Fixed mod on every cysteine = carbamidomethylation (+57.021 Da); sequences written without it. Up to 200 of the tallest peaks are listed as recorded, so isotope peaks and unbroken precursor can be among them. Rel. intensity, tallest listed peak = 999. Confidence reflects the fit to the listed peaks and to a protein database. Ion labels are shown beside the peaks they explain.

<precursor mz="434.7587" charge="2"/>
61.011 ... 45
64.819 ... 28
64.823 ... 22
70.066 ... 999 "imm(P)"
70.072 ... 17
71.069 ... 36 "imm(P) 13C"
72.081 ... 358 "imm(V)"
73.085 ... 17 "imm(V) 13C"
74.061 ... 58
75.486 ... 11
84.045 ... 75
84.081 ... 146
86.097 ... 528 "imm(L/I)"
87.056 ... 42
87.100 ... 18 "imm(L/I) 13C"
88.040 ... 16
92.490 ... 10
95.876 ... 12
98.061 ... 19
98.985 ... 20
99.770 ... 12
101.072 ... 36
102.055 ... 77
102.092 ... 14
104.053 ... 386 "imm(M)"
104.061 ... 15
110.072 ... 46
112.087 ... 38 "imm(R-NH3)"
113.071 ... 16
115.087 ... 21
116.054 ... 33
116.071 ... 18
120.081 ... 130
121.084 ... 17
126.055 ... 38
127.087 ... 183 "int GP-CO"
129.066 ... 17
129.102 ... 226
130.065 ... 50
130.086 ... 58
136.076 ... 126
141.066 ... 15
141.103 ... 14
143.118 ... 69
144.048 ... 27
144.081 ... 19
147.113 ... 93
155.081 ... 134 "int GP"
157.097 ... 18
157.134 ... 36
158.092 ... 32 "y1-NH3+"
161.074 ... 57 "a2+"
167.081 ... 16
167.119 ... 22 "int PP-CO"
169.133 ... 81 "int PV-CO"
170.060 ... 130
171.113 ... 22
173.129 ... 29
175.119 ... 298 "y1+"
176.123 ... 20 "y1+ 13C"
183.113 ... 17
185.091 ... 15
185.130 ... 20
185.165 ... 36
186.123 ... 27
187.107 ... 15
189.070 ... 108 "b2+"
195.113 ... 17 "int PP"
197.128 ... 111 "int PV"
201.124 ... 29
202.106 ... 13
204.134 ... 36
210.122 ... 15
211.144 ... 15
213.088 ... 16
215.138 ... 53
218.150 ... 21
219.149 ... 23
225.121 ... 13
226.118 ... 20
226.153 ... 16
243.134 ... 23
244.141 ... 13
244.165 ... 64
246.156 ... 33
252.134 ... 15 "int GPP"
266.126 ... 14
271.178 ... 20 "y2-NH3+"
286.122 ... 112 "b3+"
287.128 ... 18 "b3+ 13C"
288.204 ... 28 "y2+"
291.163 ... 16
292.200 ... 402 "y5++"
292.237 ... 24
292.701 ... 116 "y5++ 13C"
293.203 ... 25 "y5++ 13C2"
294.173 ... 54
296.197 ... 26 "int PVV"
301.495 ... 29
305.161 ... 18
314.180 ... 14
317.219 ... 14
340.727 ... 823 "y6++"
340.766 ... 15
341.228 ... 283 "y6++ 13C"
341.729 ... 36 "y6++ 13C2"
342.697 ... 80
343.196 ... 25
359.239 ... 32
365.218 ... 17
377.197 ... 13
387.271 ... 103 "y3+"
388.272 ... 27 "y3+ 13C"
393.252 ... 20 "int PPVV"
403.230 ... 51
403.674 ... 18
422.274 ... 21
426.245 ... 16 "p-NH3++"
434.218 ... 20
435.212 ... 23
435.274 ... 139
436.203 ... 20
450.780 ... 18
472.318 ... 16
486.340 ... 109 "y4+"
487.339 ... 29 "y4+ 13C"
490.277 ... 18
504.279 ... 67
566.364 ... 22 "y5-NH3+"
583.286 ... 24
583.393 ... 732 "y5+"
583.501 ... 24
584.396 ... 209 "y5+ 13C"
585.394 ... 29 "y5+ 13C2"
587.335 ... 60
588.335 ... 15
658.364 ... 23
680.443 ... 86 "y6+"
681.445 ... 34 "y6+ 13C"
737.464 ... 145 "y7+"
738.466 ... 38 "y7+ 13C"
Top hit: MGPPVVIR
Probability: 0.99
PTMs: none
Molecular formula: C39H69N11O9S
Mass error: +3.2 ppm
Bonds covered: 7 of 7
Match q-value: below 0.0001
Species: Streptomyces peucetius

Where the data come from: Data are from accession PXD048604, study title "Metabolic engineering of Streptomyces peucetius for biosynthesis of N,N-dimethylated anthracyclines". Derived from Streptomyces peucetius subsp. caesius. Digestion: trypsin. Mass spectrometer Q Exactive HF, fragmentation HCD.